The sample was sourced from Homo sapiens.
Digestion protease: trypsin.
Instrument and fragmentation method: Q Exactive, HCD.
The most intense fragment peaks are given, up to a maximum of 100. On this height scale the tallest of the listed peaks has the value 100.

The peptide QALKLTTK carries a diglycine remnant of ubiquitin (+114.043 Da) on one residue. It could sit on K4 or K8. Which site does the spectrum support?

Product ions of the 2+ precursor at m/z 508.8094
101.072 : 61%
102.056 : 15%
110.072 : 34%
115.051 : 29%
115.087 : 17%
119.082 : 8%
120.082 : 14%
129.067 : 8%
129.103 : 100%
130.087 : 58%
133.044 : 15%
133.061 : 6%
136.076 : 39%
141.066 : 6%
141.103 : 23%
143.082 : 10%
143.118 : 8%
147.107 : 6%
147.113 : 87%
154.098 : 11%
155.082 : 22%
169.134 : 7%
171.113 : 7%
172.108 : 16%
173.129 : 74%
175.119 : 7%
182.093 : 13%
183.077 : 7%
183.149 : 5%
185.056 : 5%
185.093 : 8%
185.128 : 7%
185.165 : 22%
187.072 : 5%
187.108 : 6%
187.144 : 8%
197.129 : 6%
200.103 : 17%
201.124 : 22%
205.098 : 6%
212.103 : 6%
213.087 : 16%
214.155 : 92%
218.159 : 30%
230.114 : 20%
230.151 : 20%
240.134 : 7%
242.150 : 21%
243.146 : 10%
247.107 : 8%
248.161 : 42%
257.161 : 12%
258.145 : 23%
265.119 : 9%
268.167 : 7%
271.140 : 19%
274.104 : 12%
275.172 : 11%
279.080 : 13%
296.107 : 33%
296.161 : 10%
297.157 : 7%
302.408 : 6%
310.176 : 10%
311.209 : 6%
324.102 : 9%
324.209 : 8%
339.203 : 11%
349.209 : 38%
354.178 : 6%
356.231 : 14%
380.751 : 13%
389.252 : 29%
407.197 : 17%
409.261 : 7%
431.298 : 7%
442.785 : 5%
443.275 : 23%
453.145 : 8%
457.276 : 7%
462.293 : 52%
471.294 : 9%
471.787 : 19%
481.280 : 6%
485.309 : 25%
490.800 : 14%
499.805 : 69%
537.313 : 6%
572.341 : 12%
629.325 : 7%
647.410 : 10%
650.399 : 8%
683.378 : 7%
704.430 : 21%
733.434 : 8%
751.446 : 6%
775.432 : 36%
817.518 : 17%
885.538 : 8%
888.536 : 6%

ion(s): y(1) at 147.113, y(2) at 248.161 and y(4) at 462.293 | fits: K4 | does not fit: K8. Modification site K4, peptide QALK[+114.0429]LTTK.

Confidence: 0.99
Peak identities:
- a(1), 101.072
- y(1)-H2O, 129.103
- y(1)-NH3, 130.087
- y(1), 147.113
- a(2), 172.108
- b(2)-H2O, 182.093
- b(2)-NH3, 183.077
- b(2), 200.103
- y(2)-H2O, 230.151
- y(2), 248.161
- b(3)-NH3, 296.161
- y(3), 349.209
- y(6)^2, 409.261
- internal K[+114.0429]LT, 457.276
- y(4), 462.293
- prec-H2O^2, 499.805
- b(4)-H2O, 537.313
- b(5)-H2O, 650.399
- y(5), 704.430
- b(6)-H2O, 751.446
- y(6), 817.518